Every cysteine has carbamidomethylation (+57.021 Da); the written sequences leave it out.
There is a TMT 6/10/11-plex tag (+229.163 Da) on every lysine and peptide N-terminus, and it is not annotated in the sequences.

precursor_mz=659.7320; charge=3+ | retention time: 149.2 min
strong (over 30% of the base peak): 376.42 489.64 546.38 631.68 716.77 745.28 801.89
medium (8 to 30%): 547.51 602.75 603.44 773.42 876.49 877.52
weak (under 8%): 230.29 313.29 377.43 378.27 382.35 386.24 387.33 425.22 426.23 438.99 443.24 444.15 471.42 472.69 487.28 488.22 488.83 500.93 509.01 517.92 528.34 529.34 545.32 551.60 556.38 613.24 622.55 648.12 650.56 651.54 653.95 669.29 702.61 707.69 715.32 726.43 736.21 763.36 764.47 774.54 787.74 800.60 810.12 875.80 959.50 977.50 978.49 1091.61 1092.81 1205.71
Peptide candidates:
- DAAYLITGGLGGLGLK, 99%
PTMs: only the fixed ones
Formula: C85[13C]8H155N19[15N]2O25
Calculated monoisotopic mass: 1976.1712 Da
Precursor mass error: +1.5 ppm
Backbone bonds with an ion: 9 of 15
Protein: Narbonolide/10-deoxymethynolide synthase PikA1 (PAPYR_8948, A0ABQ8U9J5)
Precursor neutral mass: 1976.174 Da
Stretches of unproven order: D1-L5, G12-L13
Fragment assignments: 376.42 = y1, 377.43 = y1 isotope, 489.64 = y2 or b7^2, 509.01 = b8-H2O^2, 528.34 = y3-H2O, 529.34 = y3-H2O isotope, 546.38 = y3, 547.51 = y3 isotope, 602.75 = b10^2, 631.68 = b11^2, 653.95 = p-H2O^3, 716.77 = b13^2 or y5, 745.28 = b14^2, 763.36 = b5, 764.47 = b5 isotope, 773.42 = y6, 774.54 = y6 isotope, 801.89 = b15^2, 876.49 = b6, 877.52 = b6 isotope, 977.50 = b7, 978.49 = b7 isotope, 1091.61 = b9

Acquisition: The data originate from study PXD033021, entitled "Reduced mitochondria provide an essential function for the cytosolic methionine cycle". Species of origin: Paratrimastix pyriformis. Recorded for this sample: material: cells; tmt channels: differential centrifugation subcellular fractions (LOPIT). Digestion of the proteins employed trypsin. Acquired on Orbitrap Fusion with CID. MS2 resolution: low (0.5 m/z tolerance).